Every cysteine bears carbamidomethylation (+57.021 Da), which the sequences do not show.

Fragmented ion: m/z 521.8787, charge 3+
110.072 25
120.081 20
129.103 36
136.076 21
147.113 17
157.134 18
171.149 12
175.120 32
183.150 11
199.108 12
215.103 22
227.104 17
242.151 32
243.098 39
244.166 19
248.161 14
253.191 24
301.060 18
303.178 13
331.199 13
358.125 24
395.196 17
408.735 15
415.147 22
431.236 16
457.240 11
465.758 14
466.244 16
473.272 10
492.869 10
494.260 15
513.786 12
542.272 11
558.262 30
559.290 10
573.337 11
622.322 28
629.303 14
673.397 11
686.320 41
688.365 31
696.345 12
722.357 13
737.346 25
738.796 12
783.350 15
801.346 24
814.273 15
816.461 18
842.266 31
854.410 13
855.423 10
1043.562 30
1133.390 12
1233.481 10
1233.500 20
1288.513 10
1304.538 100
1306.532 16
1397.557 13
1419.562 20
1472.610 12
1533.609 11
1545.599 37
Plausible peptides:
  SGDACIAEYQQAGR and a calcium ion in place of two protons (+37.947 Da), position not fixed by the fragments, probability 90%
Species: Escherichia coli; Precursor neutral mass: 1562.614 Da
Fragment annotation: 175.120 = y(1)+ | 303.178 = y(3)+ | 431.236 = y(4)+ | 559.290 = y(5)+ | 722.357 = y(6)+ | 1233.500 = y(10)+ | 1304.538 = y(11)+ | 1419.562 = y(12)+ | 738.796 = y(13)++ | 492.869 = y(13)+++ | 842.266 = b(8)+ | 1133.390 = b(10)+ | 542.272 = y(5)-NH3+ | 814.273 = a(8)+ | 136.076 = immonium Y

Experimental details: The material is from Sordaria macrospora. Sample details: material: mycelium; medium: Sordaria Westergaard's medium with 50 nM biotin and 40 mg/L arginine; time: 4 days growth; treatment: biotin boost 10 µM, 30 min; extract: biotin affinity purification (Strep-Tactin). The sample was digested using trypsin. Spectra from Q Exactive HF. Peaks come from MaxQuant's processed lists, in which most multiply charged fragments are given as 1+.